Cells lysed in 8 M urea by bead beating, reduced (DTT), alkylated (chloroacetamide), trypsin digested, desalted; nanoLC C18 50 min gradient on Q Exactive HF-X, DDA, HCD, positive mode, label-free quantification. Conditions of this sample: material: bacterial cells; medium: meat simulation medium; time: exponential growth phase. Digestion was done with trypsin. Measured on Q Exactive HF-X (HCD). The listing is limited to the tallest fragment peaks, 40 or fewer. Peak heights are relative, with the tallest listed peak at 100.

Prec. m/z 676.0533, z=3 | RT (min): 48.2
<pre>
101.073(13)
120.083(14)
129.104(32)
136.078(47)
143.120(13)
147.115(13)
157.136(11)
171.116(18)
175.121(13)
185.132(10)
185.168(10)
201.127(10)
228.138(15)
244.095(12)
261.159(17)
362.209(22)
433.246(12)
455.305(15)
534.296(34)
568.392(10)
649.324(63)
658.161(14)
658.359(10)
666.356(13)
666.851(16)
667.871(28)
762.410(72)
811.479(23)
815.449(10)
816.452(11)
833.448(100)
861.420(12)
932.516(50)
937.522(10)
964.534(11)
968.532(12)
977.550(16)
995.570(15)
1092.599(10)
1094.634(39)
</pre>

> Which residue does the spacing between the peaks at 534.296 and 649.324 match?
The peaks are 115.028 apart, matching aspartate (D) with residue mass 115.027.

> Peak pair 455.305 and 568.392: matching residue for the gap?
Difference 113.087, in line with leucine or isoleucine (L/I) (residue mass 113.084).

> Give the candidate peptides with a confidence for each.
GKGIVLNEPSVVALDTATNK (confidence 0.99)

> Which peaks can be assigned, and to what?
y1-18 at 129.10; int GI-28 at 143.12; y1 at 147.12; int AL-28 at 157.14; int GI at 171.12; int AL at 185.13; int LN at 228.14; int NE at 244.10; y2 at 261.16; y3 at 362.21; y4 at 433.25; b5 at 455.31; y5 at 534.30; b6 at 568.39; y6 at 649.32; y7 at 762.41; b8 at 811.48; y8 at 833.45; y9 at 932.52; b10-18 at 977.55; b10 at 995.57; b11 at 1094.63

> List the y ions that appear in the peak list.
y1, y2, y3, y4, y5, y6, y7, y8 and y9.

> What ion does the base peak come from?
For m/z 833.448, the assignment is y8: the last 8 residues (ALDTATNK), charge 1+.

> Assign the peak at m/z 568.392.
The ion b6 gives the peak at m/z 568.392; it corresponds to the first 6 residues (GKGIVL), charge 1+.

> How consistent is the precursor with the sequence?
The error is +13.5 ppm relative to the theoretical m/z of 676.0441.